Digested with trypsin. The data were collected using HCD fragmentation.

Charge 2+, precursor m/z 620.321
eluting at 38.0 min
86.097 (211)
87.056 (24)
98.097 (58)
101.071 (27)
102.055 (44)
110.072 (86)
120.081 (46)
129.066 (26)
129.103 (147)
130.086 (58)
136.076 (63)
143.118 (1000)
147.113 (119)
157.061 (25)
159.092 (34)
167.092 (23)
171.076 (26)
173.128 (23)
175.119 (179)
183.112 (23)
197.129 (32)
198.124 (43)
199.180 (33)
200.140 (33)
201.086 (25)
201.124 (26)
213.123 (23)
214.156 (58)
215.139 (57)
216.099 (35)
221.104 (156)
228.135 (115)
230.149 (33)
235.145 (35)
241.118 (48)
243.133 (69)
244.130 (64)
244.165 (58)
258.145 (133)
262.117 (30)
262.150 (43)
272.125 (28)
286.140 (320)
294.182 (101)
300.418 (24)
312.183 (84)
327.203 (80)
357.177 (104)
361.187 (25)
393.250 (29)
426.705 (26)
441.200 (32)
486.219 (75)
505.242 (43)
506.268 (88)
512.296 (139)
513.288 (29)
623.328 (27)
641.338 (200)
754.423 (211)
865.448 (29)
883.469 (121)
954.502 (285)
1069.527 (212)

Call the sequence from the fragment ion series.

The precursor at m/z 620.321, charge 2+, has a neutral mass of 1238.627 Da.

Reading from the C-terminal end, the y series starts at water plus a proton (19.018):
y1 175.119: +156.101 = R
y2 312.183: +137.064 = H
y4 512.296: +200.113 = a gap consistent with L/I + S, or T + V
y5 641.338: +129.042 = E
y6 754.423: +113.085 = L/I
y7 883.469: +129.046 = E
y8 954.502: +71.033 = A
y9 1069.527: +115.025 = D
What is left from the last y ion to MH+: 170.11 = L/I with the terminal +57.02

Starting from a proton (1.007), the b series reads from the N-terminus:
b2 286.140: +285.133 = a gap consistent with E + R, or V + W
b3 357.177: +71.037 = A
b4 486.219: +129.042 = E

Combined: (cam)-LDAELE<200.113>HR. These steps give only the mass of each gap. L = Leu or Ile.

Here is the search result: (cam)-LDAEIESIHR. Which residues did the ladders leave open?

200.113 Da is SI, whose residues add up to 200.116.
Peptide mass: 1238.626 Da (calculated).

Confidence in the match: highly likely, 90%
Annotated peaks: y1 at 175.119 | y2 at 312.183 | y4 at 512.296 | y5 at 641.338 | y6 at 754.423 | y7 at 883.469 | y8 at 954.502 | y9 at 1069.527 | b2 at 286.140 | b3 at 357.177 | b4 at 486.219 | y5-H2O at 623.328 | y7-H2O at 865.448 | a1 at 143.118 | a2 at 258.145 | internal SI-CO at 173.128 | internal SI-H2O at 183.112 | internal AE at 201.086 | internal SI at 201.124 | internal EI-CO at 215.139 | internal EI at 243.133 | Imm-L/I at 86.097 | Imm-E at 102.055 | Imm-H at 110.072